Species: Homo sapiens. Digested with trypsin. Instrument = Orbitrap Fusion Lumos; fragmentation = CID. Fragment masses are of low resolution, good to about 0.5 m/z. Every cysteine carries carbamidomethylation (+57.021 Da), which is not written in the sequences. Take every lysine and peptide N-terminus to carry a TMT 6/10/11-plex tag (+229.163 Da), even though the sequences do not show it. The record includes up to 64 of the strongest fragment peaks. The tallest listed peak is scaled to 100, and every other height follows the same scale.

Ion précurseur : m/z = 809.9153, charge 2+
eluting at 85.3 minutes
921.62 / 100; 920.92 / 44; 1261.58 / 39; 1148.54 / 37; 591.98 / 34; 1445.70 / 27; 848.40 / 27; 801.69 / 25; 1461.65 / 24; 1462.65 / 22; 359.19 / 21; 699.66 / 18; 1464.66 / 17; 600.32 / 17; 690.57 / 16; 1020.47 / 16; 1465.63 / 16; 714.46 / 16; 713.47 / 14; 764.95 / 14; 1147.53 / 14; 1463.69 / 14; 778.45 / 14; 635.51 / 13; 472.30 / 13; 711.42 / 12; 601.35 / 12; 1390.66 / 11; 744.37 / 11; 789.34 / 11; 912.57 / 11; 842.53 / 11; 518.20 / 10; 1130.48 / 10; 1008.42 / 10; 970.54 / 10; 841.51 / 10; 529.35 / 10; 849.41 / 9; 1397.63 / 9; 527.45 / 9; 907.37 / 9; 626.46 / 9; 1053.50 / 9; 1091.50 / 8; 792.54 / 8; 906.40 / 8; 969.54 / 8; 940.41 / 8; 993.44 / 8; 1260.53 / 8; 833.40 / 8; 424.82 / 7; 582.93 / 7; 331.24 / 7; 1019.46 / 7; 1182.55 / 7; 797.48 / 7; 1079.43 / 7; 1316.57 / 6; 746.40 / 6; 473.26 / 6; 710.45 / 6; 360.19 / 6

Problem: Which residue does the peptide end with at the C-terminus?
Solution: Arginine, R.

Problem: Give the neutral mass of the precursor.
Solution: The value is 1617.816 Da, the product of (m/z − 1.00728) and 2.

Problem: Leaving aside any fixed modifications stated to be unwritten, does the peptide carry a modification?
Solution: No, none to report.

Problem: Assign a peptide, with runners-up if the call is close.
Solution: ELGALQQCWER 0.99

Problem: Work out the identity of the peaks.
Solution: 778.45 is y5+ | 906.40 is y6+ | 1019.46 is y7+ | 1147.53 is y9+ | 1260.53 is y10+ | 359.19 is b1+ | 472.30 is b2+ | 529.35 is b3+ | 600.32 is b4+ | 713.47 is b5+ | 841.51 is b6+ | 969.54 is b7+ | 1130.48 is y9-NH3+ | 331.24 is a1+ | 360.19 is b1+ isotope

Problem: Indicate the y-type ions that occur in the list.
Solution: y5, y6, y7, y9 and y10.

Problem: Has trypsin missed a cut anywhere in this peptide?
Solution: No missed cleavages.

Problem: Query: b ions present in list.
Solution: b1, b2, b3, b4, b5, b6 and b7.